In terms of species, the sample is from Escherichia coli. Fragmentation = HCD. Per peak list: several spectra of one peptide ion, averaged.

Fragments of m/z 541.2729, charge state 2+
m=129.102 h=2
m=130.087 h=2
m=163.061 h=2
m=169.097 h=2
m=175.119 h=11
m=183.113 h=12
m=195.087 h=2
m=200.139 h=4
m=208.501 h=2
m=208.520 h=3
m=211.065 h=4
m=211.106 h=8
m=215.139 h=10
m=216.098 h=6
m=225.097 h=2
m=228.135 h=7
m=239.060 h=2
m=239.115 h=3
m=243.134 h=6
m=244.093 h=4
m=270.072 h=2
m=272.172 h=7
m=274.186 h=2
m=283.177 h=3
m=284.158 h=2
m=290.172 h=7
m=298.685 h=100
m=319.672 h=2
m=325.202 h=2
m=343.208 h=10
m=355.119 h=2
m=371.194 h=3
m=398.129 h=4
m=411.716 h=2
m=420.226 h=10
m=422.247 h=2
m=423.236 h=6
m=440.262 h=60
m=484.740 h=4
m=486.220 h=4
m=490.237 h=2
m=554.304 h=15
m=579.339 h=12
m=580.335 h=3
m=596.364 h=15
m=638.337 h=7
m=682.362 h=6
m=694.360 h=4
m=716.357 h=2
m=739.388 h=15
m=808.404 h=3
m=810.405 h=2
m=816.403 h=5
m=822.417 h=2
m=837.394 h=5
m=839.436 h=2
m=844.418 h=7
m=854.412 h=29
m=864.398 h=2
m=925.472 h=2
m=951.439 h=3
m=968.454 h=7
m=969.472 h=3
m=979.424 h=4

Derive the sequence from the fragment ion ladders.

With a charge of 2+, the precursor at m/z 541.2729 amounts to 1080.531 Da as a neutral molecule.

The y ions, taken from the C-terminus, build up from water plus a proton (19.018):
y1 175.119: +156.101 = R
y3 343.208: +168.089 = tentatively A + P, order unknown
y4 440.262: +97.054 = P
y5 554.304: +114.042 = N
y6 682.362: +128.058 = Q
y7 739.388: +57.026 = G
y8 854.412: +115.024 = tentatively D
y9 968.454: +114.042 = N
From the final y ion to the whole peptide (MH+): 113.08 = L/I

Reading, N- to C-terminus: LN<gap 115.024>GQNP<gap 168.089>R (unresolved stretches are given as masses). L is written for L/I.

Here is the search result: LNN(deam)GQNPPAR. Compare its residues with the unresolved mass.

115.024 Da is N(deam), whose residues add up to 115.027.
168.089 Da is PA, whose residues add up to 168.090.
The whole peptide comes to 1080.531 Da, against 1080.531 measured.

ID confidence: confident
Peak labels: 175.119 y1 | 200.139 a2 | 211.106 b2-17 | 228.135 b2 | 325.202 y3-18 | 343.208 y3 | 422.247 y4-18 | 423.236 y4-17 | 440.262 y4 | 554.304 y5 | 682.362 y6 | 739.388 y7 | 854.412 y8 | 968.454 y9 | 969.472 y9 iso1